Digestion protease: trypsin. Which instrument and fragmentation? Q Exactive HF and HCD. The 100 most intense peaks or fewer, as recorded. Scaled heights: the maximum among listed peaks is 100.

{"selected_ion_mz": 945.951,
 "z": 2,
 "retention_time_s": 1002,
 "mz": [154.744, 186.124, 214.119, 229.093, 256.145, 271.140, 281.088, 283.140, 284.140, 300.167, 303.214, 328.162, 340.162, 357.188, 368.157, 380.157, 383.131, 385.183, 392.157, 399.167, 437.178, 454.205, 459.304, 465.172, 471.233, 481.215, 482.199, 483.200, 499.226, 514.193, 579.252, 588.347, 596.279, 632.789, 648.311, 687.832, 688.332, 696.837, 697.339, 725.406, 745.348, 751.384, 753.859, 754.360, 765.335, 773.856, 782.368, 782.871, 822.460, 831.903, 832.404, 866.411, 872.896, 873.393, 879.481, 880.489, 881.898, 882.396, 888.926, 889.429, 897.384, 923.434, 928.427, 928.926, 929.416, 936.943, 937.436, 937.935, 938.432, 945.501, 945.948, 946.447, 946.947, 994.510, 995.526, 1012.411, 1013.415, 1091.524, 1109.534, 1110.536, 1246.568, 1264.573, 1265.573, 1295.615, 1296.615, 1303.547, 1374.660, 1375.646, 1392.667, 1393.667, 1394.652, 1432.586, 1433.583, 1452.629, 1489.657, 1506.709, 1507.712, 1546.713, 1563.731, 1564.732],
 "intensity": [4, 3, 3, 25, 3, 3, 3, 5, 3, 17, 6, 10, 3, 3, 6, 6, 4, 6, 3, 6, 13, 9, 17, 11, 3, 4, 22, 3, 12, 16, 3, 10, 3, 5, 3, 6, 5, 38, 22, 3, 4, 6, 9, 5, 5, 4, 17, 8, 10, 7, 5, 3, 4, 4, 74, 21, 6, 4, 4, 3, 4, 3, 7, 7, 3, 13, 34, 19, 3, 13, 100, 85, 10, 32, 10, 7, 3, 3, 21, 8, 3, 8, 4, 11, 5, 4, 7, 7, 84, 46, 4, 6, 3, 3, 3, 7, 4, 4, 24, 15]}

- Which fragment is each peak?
  y2: 303.21
y4: 459.30
y5: 588.35
y6: 725.41
y7: 822.46
y8: 879.48
y9: 994.51
y10: 1109.53
y11: 1295.62
y11++: 648.31
y12: 1392.67
y12++: 696.84
y13: 1506.71
y13++: 753.86
y14: 1563.73
y15++: 831.90
y16++: 888.93
b3: 229.09
b4: 328.16
b5: 385.18
b6: 499.23
b7: 596.28
b9: 897.38
b10: 1012.41
b13: 1303.55
b14: 1432.59
b17++: 872.90
y10-H2O: 1091.52
y12-H2O: 1374.66
y12-NH3: 1375.65
y12-H2O++: 687.83
y13-NH3++: 745.35
y14-NH3: 1546.71
y14-NH3++: 773.86
b5-NH3: 368.16
b6-H2O: 481.22
b6-NH3: 482.20
b7-NH3: 579.25
b8-NH3: 765.34
a4: 300.17
a5: 357.19
a6: 471.23
precursor-H2O++: 936.94
precursor-NH3++: 937.44
precursor++: 945.95
int NV-CO: 186.12
int NV: 214.12
int PW-CO: 256.15
int GNV: 271.14
int PW: 284.14
int PWD: 399.17
int PWDD: 514.19
b6-NH3 isotope: 483.20
y12-H2O++ isotope: 688.33
y12++ isotope: 697.34
y13++ isotope: 754.36
y15++ isotope: 832.40
b17++ isotope: 873.39
y8 isotope: 880.49
y16++ isotope: 889.43
precursor-NH3++ isotope: 937.94
precursor-NH3++ 2nd isotope: 938.43
precursor++ isotope: 946.45
precursor++ 2nd isotope: 946.95
b10 isotope: 1013.42
y10 isotope: 1110.54
y11 isotope: 1296.62
y12 isotope: 1393.67
b14 isotope: 1433.58
y13 isotope: 1507.71
y14 isotope: 1564.73

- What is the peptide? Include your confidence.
  GGNVGNPWDDGPHEGVRK
Estimated confidence: 99%

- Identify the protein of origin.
  Jacalin-related lectin 36 (JAL36, Q9LIF8), residues 320 to 337 (other genes whose proteins hold it: 3).

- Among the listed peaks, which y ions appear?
  y2, y4, y5, y6, y7, y8, y9, y10, y11, y12, y13, y14, y15 and y16.

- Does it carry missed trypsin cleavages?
  It contains 1, located after R17.